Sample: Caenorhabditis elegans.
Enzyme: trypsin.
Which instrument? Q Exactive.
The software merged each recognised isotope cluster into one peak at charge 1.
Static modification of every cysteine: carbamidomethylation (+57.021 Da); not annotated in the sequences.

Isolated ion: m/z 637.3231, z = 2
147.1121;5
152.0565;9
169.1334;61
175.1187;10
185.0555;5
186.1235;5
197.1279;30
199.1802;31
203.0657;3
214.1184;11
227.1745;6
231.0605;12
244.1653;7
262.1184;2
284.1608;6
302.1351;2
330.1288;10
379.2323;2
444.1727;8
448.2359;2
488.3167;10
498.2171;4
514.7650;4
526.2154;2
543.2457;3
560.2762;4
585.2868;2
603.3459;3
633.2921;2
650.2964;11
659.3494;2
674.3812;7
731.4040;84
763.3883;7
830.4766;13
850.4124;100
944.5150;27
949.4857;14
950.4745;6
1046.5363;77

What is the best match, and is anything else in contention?
DDVNVGADTVLR
ID confidence: near certain, 99%
Runners-up: nothing close

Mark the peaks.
{"y1": 175.12, "y4": 488.32, "y5": 603.35, "y6": 674.38, "y7": 731.40, "y8": 830.48, "y9": 944.52, "b2": 231.06, "b3": 330.13, "b4": 444.17, "b5": 543.25, "b5-NH3": 526.22, "a2": 203.07, "a3": 302.14}

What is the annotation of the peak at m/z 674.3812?
That's y6 at m/z 674.3812, in other words the last 6 residues (ADTVLR), charge 1+.

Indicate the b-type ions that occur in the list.
b2, b3, b4 and b5.

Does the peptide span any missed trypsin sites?
Zero missed sites.

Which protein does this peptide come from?
K Homology domain-containing protein (imph-1, K8FE02), residues 391 to 402.